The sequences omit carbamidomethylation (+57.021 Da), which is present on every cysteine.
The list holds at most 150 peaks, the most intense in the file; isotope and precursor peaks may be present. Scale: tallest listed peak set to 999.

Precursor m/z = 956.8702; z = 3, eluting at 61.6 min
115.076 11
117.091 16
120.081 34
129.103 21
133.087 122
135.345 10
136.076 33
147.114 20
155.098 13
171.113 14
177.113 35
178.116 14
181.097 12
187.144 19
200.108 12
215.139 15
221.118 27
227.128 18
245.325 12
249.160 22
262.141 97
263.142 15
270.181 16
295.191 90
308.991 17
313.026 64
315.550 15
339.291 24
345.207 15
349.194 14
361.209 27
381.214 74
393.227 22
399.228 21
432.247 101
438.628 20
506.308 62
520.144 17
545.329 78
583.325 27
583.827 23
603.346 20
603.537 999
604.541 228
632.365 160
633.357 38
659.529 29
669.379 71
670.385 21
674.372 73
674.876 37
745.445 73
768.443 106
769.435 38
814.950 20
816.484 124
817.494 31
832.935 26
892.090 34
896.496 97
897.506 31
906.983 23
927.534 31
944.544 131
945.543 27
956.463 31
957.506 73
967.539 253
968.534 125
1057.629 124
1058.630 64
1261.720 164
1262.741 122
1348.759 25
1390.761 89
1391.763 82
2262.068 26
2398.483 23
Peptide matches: {"LAHALYVQAPTVTIEGFLQALSLAVDK": 0.99}
Chemical formula: C133H214N32O38 | Calculated mass: 2867.5797 Da | Precursor neutral mass: 2867.589 Da | Order taken from the database: L1-A4, P10-T11, V12-I14, G16-F17
What each peak is:
* 120.081 = imm(F)
* 129.103 = y1-H2O
* 136.076 = imm(Y)
* 147.114 = y1
* 171.113 = int. AV
* 187.144 = int. TI-CO
* 215.139 = int. TI
* 262.141 = y2
* 263.142 = int. YV
* 361.209 = y3
* 393.227 = b4
* 399.228 = int. PTVT
* 432.247 = y4
* 506.308 = b5
* 545.329 = y5
* 583.325 = b11^2+
* 583.827 = b11^2+ isotope
* 632.365 = y6
* 669.379 = b6
* 670.385 = b6 isotope
* 674.372 = b13-H2O^2+
* 674.876 = b13-H2O^2+ isotope
* 745.445 = y7
* 768.443 = b7
* 816.484 = y8
* 817.494 = y8 isotope
* 896.496 = b8
* 897.506 = b8 isotope
* 944.544 = y9
* 945.543 = y9 isotope
* 967.539 = b9
* 968.534 = b9 isotope
* 1057.629 = y10
* 1058.630 = y10 isotope
* 1261.720 = y12
* 1390.761 = y13
* 1391.763 = y13 isotope

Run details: The biological source of the sample is Homo sapiens. The spectra were recorded with HCD fragmentation.